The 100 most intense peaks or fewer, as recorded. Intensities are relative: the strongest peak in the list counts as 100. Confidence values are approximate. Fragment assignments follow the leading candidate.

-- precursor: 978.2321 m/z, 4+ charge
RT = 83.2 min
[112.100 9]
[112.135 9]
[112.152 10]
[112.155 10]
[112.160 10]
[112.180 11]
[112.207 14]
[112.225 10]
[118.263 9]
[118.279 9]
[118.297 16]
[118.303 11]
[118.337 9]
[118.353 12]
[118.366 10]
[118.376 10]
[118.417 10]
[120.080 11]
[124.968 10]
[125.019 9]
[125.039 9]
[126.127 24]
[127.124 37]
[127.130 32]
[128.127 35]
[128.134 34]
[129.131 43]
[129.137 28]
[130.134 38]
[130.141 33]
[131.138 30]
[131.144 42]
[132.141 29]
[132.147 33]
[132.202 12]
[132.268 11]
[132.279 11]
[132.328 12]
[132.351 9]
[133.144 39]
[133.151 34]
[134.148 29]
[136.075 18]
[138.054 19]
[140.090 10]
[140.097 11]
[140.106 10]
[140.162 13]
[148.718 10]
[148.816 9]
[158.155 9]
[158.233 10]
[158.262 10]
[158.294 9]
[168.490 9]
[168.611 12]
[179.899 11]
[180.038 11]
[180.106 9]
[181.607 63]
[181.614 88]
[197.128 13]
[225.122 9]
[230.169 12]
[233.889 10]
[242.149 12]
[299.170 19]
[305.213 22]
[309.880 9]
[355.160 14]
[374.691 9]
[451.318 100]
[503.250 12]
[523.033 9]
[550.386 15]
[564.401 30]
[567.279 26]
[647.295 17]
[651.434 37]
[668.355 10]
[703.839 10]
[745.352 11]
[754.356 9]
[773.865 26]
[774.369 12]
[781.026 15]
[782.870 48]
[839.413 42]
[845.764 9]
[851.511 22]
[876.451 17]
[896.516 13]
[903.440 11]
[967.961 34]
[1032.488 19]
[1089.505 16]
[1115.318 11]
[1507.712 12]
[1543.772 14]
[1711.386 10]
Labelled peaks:
y1 +K(tmtpro) 451.318
y2 +L 564.401
y3 +S 651.434
y5 +AE 851.511
b3 +(tmtpro)-EFS 668.355
b5 +HA 876.451
b6^2+ +E 503.250
b7^2+ +Q 567.279
b8^2+ +C(cam) 647.295
b9^2+ +L 703.839
b10 +T 1507.712
b10^2+ 754.356
b11^2+ +G 782.870
b12^2+ +L 839.413
b13^2+ +Q 903.440
b14^2+ +E 967.961
b15^2+ +E 1032.488
b16^2+ +N 1089.505
b10-H2O^2+ 745.352
b11-H2O^2+ 773.865
internal-GLQ 299.170
immonium F 120.080
immonium Y 136.075
intact tag 305.213
tag reporter 126.127
tag reporter 127.124
tag reporter 127.130
tag reporter 128.127
tag reporter 128.134
tag reporter 129.131
tag reporter 129.137
tag reporter 130.134
tag reporter 130.141
tag reporter 131.138
tag reporter 131.144
tag reporter 132.141
tag reporter 132.147
tag reporter 133.144
tag reporter 133.151
tag reporter 134.148
b11-H2O^2+ M+1 774.369
Rank 1: (tmtpro)-EFSHAEQC(cam)LTGLQEENYSSALSC(cam)IAESLK(tmtpro) (prob. 99%)
Modified residues: a TMTpro tag on the N-terminus, carbamidomethylation on C8, carbamidomethylation on C23 and a TMTpro tag on K29
Calculated mass: 3908.9058 Da
Precursor error: -1.7 ppm
Matched intensity: 59%
Backbone bonds with an ion: 17 of 28
Protein: Integrator complex subunit 7 (INTS7, Q9NVH2)
Location: 567-595
Observed mass: 3908.899 Da
Residues whose order the peaks leave open: E1-S3, H4-A5, Y17-I24, A25-E26

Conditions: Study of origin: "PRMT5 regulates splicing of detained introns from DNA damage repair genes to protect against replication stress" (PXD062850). The sample is from Homo sapiens. The study asks why Merkel cell carcinoma cells are sensitive to PRMT5 inhibition. Cells were treated with a PRMT5 inhibitor for 4, 8 or 12 days and profiled by multiplexed TMT proteomics, alongside CRISPR screening and transcriptome analysis of detained intron splicing. Sample details: material: Merkel cell carcinoma cells. Digestion of the proteins employed trypsin. For these measurements the instrument was Orbitrap Eclipse and fragmentation was done by HCD.